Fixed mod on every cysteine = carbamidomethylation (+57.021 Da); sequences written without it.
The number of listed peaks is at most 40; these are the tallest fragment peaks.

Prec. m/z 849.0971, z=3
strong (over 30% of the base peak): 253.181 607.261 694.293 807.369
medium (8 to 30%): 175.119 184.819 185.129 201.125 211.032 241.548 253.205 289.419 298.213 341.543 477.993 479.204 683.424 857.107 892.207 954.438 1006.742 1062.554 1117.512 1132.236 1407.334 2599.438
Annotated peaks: y(1) = 175.119; b(2) = 185.129; internal LS = 201.125; b(3) = 298.213; y(4) = 479.204; y(6) = 607.261; y(7) = 694.293; y(8) = 807.369; y(9) = 954.438; y(10) = 1117.512
Rank 1: ALITDEQLLNAFVYFLSGASGCR
Estimated confidence: 90%
Formula: C114H177N29O35S
Calculated mass: 2544.2683 Da
Error: +0.5 ppm
Backbone bonds with an ion: 9 of 22
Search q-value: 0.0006
From protein: Kinase (NEMVEDRAFT_v1g219446, A7SYC7)
Location: 179-201
Residues whose order the peaks leave open: A1-L2, T4-V13, G18-A19, S20-C22

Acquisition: The sample was taken from Nematostella vectensis. Protease used: trypsin. Instrument for these spectra: Q Exactive. The peak lists were processed by MaxQuant, which moves fragments of known charge to their 1+ m/z.